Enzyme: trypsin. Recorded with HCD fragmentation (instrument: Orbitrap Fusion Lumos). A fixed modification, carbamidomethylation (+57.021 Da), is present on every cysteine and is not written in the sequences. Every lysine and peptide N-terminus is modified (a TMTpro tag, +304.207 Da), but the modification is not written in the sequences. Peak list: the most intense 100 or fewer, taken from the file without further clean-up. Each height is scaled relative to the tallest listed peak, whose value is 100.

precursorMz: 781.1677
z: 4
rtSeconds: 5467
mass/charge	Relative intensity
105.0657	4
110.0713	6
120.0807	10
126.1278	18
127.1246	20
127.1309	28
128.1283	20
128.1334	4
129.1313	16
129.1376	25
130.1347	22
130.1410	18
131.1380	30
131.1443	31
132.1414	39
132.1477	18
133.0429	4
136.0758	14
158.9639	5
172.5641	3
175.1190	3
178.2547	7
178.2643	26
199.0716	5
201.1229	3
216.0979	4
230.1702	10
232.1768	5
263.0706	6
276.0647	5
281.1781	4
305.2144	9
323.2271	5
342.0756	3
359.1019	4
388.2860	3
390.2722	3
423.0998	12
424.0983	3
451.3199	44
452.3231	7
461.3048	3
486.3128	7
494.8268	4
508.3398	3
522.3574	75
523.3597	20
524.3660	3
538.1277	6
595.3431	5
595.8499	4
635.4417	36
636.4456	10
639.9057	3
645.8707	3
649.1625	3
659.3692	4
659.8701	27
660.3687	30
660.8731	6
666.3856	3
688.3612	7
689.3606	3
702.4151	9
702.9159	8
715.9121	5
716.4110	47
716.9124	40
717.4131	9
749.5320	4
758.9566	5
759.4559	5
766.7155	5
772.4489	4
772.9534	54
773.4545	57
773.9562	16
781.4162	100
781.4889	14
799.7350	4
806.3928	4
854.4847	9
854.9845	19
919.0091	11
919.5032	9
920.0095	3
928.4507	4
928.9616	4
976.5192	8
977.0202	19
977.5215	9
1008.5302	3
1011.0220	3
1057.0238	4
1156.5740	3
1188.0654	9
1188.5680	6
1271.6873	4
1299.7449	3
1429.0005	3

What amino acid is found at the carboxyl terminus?
Lysine [K].

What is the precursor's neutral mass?
3120.642 Da, found by subtracting 1.00728 from the m/z and multiplying the difference by 4.

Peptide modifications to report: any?
Yes, the peptide carries dioxidation on W4 and oxidation on M12.

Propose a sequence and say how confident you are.
AKYW(diox)ELIYEDCM(ox)DLIAK
How sure: very likely
Competing matches: -

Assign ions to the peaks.
reporter ion (126.1278), reporter ion (127.1246), reporter ion (127.1309), reporter ion (128.1283), reporter ion (128.1334), reporter ion (129.1313), reporter ion (129.1376), reporter ion (130.1347), reporter ion (130.1410), reporter ion (131.1380), reporter ion (131.1443), reporter ion (132.1414), reporter ion (132.1477), imm C(cam) (133.0429), imm Y (136.0758), internal-M(ox)D (263.0706), internal-DC (276.0647), tag ion (305.2144), internal-DCM(ox) (423.0998), y1 (451.3199), y1 M+1 (452.3231), b3(2+) (486.3128), y2 (522.3574), y2 M+1 (523.3597), y2 M+2 (524.3660), internal-DCM(ox)D (538.1277), b4(2+) (595.3431), b4(2+) M+1 (595.8499), y3 (635.4417), y3 M+1 (636.4456), b5(2+) (659.8701), b5(2+) M+1 (660.3687), b5(2+) M+2 (660.8731), b6(2+) (716.4110), b6(2+) M+1 (716.9124), b6(2+) M+2 (717.4131), b7(2+) (772.9534), b7(2+) M+1 (773.4545), b7(2+) M+2 (773.9562), b8(2+) (854.4847), b9(2+) (919.0091), b9(2+) M+1 (919.5032), b9(2+) M+2 (920.0095), b10(2+) (976.5192), b10(2+) M+1 (977.0202), b10(2+) M+2 (977.5215)

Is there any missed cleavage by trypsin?
n = 1; after K2.

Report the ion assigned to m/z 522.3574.
The ion at m/z 522.3574 is y2, corresponding to the last 2 residues (AK), charge 1+.

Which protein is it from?
Citrate synthase, mitochondrial (Cs, Q9CZU6), residues 192 to 208.